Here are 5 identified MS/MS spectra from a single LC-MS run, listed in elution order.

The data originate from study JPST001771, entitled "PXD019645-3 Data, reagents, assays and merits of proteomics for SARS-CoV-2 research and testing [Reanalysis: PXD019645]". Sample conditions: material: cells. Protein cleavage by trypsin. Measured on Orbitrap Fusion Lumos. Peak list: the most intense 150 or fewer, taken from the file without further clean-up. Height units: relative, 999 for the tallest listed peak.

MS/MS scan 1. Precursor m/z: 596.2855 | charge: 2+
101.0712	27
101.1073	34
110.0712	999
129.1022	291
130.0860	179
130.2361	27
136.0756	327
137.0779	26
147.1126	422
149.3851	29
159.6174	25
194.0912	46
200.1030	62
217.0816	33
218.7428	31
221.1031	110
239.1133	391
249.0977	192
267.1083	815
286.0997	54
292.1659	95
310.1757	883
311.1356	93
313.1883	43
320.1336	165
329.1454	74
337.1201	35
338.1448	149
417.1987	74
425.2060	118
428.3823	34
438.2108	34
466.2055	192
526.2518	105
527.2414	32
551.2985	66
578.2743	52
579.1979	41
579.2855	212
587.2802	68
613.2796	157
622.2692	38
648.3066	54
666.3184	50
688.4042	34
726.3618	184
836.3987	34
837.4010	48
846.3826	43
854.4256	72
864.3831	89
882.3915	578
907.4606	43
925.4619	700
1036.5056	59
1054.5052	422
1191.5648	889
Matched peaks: 147.1126 y1+, 310.1757 y2+, 425.2060 y3+, 526.2518 y4+, 613.2796 y5+, 726.3618 y6+, 854.4256 y7+, 925.4619 y8+, 1054.5052 y9+, 267.1083 b2+, 338.1448 b3+, 466.2055 b4+, 579.2855 b5+, 666.3184 b6+, 882.3915 b8+, 129.1022 y1-H2O+, 130.0860 y1-NH3+, 292.1659 y2-H2O+, 837.4010 y7-NH3+, 907.4606 y8-H2O+, 1036.5056 y9-H2O+, 249.0977 b2-H2O+, 320.1336 b3-H2O+, 648.3066 b6-H2O+, 864.3831 b8-H2O+, 239.1133 a2+, 438.2108 a4+, 587.2802 precursor-H2O++, 1191.5648 precursor+, 200.1030 internal-AQ, 217.0816 internal-TD, 311.1356 internal-EAQ-H2O, 313.1883 internal-AQL, 329.1454 internal-EAQ, 417.1987 internal-LSTD, 101.0712 imm(Q), 101.1073 imm(K), 110.0712 imm(H), 136.0756 imm(Y), 137.0779 imm(Y) isotope
Peptide candidates:
- HEAQLSTDYK (near certain)
PTMs: none | Calculated monoisotopic mass: 1190.5568 Da | Backbone bonds with an ion: 9 of 9

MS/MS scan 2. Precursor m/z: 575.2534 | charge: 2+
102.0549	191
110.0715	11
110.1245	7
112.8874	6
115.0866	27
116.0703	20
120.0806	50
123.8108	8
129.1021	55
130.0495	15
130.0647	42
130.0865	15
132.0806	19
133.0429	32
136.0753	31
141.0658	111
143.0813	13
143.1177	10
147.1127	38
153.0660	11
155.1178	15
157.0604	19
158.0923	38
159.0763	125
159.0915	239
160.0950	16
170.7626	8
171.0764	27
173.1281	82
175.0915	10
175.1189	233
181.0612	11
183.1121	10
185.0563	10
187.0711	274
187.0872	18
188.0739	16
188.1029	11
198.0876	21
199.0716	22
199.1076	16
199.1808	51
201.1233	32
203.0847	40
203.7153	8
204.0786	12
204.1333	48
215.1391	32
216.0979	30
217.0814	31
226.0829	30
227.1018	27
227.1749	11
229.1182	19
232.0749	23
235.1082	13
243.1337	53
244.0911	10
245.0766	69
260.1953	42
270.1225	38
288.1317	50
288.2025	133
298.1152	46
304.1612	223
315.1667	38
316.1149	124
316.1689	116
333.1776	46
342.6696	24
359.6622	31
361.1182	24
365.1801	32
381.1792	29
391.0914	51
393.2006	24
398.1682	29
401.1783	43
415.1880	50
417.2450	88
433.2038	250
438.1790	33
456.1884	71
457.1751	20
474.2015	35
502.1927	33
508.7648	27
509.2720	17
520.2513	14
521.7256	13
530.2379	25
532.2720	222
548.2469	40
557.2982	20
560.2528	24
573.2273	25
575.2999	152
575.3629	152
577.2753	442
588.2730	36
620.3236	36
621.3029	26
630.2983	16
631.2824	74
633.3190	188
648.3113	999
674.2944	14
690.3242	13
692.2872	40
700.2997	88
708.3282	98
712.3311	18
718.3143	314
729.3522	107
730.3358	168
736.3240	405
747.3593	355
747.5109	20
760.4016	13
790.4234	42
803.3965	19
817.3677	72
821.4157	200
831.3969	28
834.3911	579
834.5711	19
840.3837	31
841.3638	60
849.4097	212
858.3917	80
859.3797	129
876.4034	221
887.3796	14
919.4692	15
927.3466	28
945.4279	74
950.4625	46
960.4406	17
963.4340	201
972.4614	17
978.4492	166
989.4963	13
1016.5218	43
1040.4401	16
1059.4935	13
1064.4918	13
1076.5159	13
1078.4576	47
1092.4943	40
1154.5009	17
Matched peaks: 175.1189 y1+, 288.2025 y2+, 417.2450 y3+, 577.2753 y4+, 648.3113 y5+, 834.3911 y6+, 963.4340 y7+, 1078.4576 y8+, 187.0711 b2+, 316.1149 b3+, 502.1927 b4+, 573.2273 b5+, 158.0923 y1-NH3+, 560.2528 y4-NH3+, 630.2983 y5-H2O+, 631.2824 y5-NH3+, 817.3677 y6-NH3+, 945.4279 y7-H2O+, 159.0763 a2+, 361.1182 internal-AC(cam)E, 474.2015 internal-AC(cam)EL, 102.0549 imm(E), 133.0429 imm(C(cam)), 159.0915 imm(W), 160.0950 imm(W) isotope, 188.0739 b2+ isotope
Peptide candidates:
- ADEWAC(cam)ELR (near certain)
PTMs: carbamidomethylation on C6 | Calculated monoisotopic mass: 1148.4921 Da | Backbone bonds with an ion: 8 of 8

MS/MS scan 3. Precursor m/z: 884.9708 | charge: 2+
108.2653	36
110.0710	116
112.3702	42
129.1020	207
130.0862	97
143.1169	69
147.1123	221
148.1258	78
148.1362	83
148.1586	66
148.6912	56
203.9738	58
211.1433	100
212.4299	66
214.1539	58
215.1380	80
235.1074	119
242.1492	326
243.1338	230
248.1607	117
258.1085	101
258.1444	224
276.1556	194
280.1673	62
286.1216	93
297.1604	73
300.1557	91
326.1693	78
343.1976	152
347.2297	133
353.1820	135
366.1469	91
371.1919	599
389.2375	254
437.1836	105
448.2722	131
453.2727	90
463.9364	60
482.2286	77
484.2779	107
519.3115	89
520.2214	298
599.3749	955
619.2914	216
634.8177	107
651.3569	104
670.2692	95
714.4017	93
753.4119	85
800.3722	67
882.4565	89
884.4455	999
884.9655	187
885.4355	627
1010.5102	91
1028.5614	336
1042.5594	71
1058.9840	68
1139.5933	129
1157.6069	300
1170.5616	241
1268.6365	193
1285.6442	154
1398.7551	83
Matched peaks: 147.1123 y1+, 276.1556 y2+, 389.2375 y3+, 599.3749 y5+, 714.4017 y6+, 1028.5614 y9+, 1157.6069 y10+, 1398.7551 y12+, 242.1492 b3+, 371.1919 b4+, 484.2779 b5+, 1170.5616 b11+, 129.1020 y1-H2O+, 130.0862 y1-NH3+, 258.1444 y2-H2O+, 1139.5933 y10-H2O+, 1268.6365 y11-NH3+, 634.8177 y11-NH3++, 353.1820 b4-H2O+, 214.1539 a3+, 343.1976 a4+, 884.9655 precursor++, 211.1433 internal-PL, 215.1380 internal-IE-CO, 243.1338 internal-IE, 258.1085 internal-QE, 300.1557 internal-GIE, 326.1693 internal-DPL, 453.2727 internal-PLLE
Peptide candidates:
- AGIEIQEGKEDPLLEK (near certain)
PTMs: none | Calculated monoisotopic mass: 1767.9254 Da | Backbone bonds with an ion: 10 of 15

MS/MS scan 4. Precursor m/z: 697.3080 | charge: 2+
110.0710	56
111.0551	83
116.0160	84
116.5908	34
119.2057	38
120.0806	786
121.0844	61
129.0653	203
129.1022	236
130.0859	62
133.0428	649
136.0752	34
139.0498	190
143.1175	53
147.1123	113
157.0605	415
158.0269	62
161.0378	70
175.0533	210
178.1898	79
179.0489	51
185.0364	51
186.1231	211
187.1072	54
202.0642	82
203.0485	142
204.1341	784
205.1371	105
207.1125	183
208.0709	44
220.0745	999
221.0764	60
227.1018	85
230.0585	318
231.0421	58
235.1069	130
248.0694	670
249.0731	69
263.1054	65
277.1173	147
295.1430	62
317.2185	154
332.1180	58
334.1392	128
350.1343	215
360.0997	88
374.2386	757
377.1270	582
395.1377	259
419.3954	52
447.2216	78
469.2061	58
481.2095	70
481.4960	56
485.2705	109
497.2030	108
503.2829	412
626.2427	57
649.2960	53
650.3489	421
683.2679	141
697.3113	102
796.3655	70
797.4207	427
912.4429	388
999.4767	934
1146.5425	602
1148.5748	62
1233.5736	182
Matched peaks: 147.1123 y1+, 204.1341 y2+, 317.2185 y3+, 374.2386 y4+, 503.2829 y5+, 650.3489 y6+, 797.4207 y7+, 912.4429 y8+, 999.4767 y9+, 1146.5425 y10+, 1233.5736 y11+, 248.0694 b2+, 395.1377 b3+, 129.1022 y1-H2O+, 130.0859 y1-NH3+, 186.1231 y2-H2O+, 187.1072 y2-NH3+, 485.2705 y5-H2O+, 230.0585 b2-H2O+, 377.1270 b3-H2O+, 133.0428 a1+, 220.0745 a2+, 697.3113 precursor++, 207.1125 internal-SF-CO, 235.1069 internal-SF, 277.1173 internal-FE, 295.1430 internal-FF, 334.1392 internal-FEG, 350.1343 internal-FSD, 447.2216 internal-FEGI, 481.2095 internal-FFEG, 497.2030 internal-FSDF, 120.0806 imm(F), 121.0844 imm(F) isotope, 205.1371 y2+ isotope, 221.0764 a2+ isotope, 249.0731 b2+ isotope
Peptide candidates:
- C(cam)SFSDFFEGIGK (near certain)
PTMs: carbamidomethylation on C1 | Calculated monoisotopic mass: 1392.6020 Da | Backbone bonds with an ion: 11 of 11

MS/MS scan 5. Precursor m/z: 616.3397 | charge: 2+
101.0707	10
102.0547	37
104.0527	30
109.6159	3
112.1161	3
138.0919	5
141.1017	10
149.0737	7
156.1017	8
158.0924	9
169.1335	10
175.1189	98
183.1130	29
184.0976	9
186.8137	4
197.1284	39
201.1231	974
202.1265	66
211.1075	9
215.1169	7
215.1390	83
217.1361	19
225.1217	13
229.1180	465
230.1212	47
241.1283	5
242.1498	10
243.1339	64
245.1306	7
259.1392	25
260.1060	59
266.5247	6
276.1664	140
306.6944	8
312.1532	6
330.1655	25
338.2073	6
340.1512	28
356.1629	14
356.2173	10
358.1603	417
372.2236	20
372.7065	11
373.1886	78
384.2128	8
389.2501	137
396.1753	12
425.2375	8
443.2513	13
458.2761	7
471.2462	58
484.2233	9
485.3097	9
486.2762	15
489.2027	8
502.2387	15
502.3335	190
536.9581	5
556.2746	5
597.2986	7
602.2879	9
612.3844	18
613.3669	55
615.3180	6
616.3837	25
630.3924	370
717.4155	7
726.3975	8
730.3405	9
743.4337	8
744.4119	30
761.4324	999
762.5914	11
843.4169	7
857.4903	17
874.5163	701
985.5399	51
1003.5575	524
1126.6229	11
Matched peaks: 175.1189 y1+, 276.1664 y2+, 389.2501 y3+, 502.3335 y4+, 630.3924 y5+, 761.4324 y6+, 874.5163 y7+, 1003.5575 y8+, 229.1180 b2+, 358.1603 b3+, 471.2462 b4+, 602.2879 b5+, 730.3405 b6+, 158.0924 y1-NH3+, 259.1392 y2-NH3+, 372.2236 y3-NH3+, 485.3097 y4-NH3+, 612.3844 y5-H2O+, 613.3669 y5-NH3+, 306.6944 y5-H2O++, 744.4119 y6-NH3+, 372.7065 y6-NH3++, 857.4903 y7-NH3+, 985.5399 y8-H2O+, 211.1075 b2-H2O+, 340.1512 b3-H2O+, 201.1231 a2+, 330.1655 a3+, 443.2513 a4+, 197.1284 internal-LT-H2O, 215.1390 internal-LT, 217.1361 internal-IM-CO, 225.1217 internal-LE-H2O, 242.1498 internal-QI, 243.1339 internal-LE, 245.1306 internal-IM, 260.1060 internal-MQ, 338.2073 internal-LEI-H2O, 356.2173 internal-LEI, 373.1886 internal-IMQ, 486.2762 internal-IMQI, 101.0707 imm(Q), 102.0547 imm(E), 104.0527 imm(M), 202.1265 a2+ isotope, 230.1212 b2+ isotope
Peptide candidates:
- DLEIMQILTR (near certain)
PTMs: none | Calculated monoisotopic mass: 1230.6642 Da | Backbone bonds with an ion: 8 of 9